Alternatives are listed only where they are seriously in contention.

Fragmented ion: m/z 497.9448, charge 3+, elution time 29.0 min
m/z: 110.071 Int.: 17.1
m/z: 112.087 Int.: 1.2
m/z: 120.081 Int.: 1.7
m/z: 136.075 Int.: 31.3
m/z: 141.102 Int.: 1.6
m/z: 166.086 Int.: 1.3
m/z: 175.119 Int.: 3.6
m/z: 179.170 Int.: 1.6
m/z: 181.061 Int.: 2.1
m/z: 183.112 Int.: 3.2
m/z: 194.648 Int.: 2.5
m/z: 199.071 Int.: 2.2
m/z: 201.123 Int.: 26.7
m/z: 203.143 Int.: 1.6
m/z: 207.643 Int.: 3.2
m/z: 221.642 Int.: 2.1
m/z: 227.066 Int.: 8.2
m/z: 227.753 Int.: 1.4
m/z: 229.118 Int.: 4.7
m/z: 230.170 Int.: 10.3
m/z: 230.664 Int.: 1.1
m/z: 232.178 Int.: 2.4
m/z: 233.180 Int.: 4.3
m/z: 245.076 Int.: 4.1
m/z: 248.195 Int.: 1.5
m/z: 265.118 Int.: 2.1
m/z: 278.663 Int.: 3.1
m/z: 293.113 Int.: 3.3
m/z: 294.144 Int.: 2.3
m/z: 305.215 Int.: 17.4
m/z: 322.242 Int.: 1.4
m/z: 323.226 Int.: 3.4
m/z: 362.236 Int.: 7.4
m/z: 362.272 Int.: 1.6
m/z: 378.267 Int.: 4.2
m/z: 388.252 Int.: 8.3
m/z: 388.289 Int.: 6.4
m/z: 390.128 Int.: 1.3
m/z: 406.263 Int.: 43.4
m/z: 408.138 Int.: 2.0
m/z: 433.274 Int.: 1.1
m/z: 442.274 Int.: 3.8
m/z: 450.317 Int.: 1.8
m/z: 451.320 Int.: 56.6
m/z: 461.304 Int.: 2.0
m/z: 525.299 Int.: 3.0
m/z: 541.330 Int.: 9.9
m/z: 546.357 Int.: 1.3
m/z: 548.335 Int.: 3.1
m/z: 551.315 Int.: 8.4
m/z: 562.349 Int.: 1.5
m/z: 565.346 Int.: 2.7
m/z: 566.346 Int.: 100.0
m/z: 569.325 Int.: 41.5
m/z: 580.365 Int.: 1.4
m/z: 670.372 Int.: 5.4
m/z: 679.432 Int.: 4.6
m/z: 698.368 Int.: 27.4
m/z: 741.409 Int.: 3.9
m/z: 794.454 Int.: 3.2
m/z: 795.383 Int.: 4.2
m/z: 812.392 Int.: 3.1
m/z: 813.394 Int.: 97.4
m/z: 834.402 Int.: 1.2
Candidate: [TMTpro]-TYEDIDK[TMTpro]
Estimated confidence: confident
Close rivals: none
Chemical formula: C54[13C]14H108N10[15N]4O22; Calculated mass: 1490.8114 Da; Precursor mass error: +0.8 ppm; Matched intensity: 80%; Cleavages seen: 6 of 6; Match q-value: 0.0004; Protein: Small ribosomal subunit protein mS22 (MRPS22, P82650); Residues: 249-255; Protein's organism: Homo sapiens
Identified fragments: 566.346 = y2, 813.394 = b4, 451.320 = y1, 406.263 = b1, 569.325 = b2, 136.075 = imm. Y, 698.368 = b3, 201.123 = internal DI-CO, 305.215 = tag ion, 541.330 = a2, 551.315 = b2-H2O, 227.066 = internal ED-H2O, 670.372 = a3, 229.118 = internal DI, 679.432 = y3, 795.383 = b4-H2O, 378.267 = a1, 245.076 = internal ED, 293.113 = internal YE, 794.454 = y4, 548.335 = y2-H2O, 265.118 = internal YE-CO, 408.138 = internal YED, 390.128 = internal YED-H2O

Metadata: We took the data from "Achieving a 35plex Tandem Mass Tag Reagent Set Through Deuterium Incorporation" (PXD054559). The origin of the sample is Homo sapiens. Sample details: material: cells. Enzyme: trypsin. Precursors were fragmented using HCD.